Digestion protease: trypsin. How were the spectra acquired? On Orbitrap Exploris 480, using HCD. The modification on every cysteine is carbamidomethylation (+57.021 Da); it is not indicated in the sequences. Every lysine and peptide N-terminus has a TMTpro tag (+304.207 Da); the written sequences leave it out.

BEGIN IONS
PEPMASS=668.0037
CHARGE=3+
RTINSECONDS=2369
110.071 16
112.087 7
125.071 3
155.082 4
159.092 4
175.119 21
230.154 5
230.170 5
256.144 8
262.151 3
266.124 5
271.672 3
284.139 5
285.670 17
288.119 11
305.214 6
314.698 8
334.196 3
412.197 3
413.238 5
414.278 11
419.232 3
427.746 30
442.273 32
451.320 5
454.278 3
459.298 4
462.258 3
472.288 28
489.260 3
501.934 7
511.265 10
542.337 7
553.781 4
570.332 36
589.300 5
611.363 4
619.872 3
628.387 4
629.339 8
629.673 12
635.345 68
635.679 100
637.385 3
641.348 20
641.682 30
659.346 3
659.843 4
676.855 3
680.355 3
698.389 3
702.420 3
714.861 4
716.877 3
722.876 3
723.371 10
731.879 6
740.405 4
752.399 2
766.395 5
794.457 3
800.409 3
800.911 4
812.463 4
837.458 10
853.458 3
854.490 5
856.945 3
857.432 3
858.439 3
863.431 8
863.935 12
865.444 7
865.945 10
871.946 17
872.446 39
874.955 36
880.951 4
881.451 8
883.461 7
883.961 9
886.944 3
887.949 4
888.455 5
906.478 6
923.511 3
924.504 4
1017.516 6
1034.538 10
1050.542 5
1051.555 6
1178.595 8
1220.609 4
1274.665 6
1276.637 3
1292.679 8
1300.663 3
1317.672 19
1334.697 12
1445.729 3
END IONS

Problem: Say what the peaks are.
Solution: 175.119 -> y1 +R, 262.151 -> y2 +S, 472.288 -> y4 +PL, 628.387 -> y5 +R, 314.698 -> y5^2, 854.490 -> y7 +PE, 427.746 -> y7^2, 442.273 -> b1 +H, 570.332 -> b2 +Q, 285.670 -> b2^2, 334.196 -> b3^2 +P, 853.458 -> b4 +W, 454.278 -> y4-H2O, 611.363 -> y5-NH3, 740.405 -> y6-NH3, 837.458 -> y7-NH3, 419.232 -> y7-NH3^2, 923.511 -> y8-H3PO4, 462.258 -> y8-H3PO4^2, 1051.555 -> y9-H3PO4, 1334.697 -> y11-H3PO4, 731.879 -> y12-H3PO4^2, 1050.542 -> b6-H3PO4, 1276.637 -> b8-H3PO4, 716.877 -> b9-H3PO4^2, 414.278 -> a1, 542.337 -> a2, 635.345 -> precursor-H3PO4^3, 412.197 -> QPW internal, 110.071 -> imm. H, 112.087 -> imm. R-NH3, 159.092 -> imm. W, 305.214 -> whole tag, 635.679 -> precursor-H3PO4^3 M+1

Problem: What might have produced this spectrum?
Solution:
1. HQPWQS(ph)PERPLSR (0.99)

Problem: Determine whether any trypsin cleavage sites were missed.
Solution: None present.

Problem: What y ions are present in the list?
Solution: y1, y2, y4, y5 and y7.